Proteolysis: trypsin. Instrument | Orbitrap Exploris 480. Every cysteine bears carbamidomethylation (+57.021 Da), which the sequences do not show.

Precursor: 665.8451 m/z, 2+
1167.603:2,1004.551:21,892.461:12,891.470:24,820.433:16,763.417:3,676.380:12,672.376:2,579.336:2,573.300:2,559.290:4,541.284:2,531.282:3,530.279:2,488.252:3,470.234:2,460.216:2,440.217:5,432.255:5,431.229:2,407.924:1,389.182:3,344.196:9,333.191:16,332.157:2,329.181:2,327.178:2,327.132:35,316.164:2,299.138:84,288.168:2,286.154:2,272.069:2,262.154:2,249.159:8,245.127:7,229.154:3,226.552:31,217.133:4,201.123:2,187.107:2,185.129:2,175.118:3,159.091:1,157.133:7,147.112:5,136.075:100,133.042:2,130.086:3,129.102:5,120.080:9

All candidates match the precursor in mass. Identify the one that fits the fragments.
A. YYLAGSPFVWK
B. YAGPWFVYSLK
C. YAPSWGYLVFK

Candidate A: YYLAGSPFVWK.

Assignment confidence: very high, 99%
Marked peaks:
m/z 147.11: y(1)
m/z 333.19: y(2)
m/z 432.26: y(3)
m/z 579.34: y(4)
m/z 676.38: y(5)
m/z 763.42: y(6)
m/z 820.43: y(7)
m/z 891.47: y(8)
m/z 1004.55: y(9)
m/z 1167.60: y(10)
m/z 327.13: b(2)
m/z 440.22: b(3)
m/z 129.10: y(1)-H2O
m/z 130.09: y(1)-NH3
m/z 316.16: y(2)-NH3
m/z 299.14: a(2)
m/z 157.13: internal-LA-CO
m/z 185.13: internal-LA
m/z 217.13: internal-PF-CO
m/z 245.13: internal-PF
m/z 286.15: internal-VW
m/z 329.18: internal-LAGS
m/z 332.16: internal-SPF
m/z 344.20: internal-PFV
m/z 389.18: internal-GSPF
m/z 431.23: internal-SPFV
m/z 120.08: F immonium
m/z 136.08: Y immonium
m/z 159.09: W immonium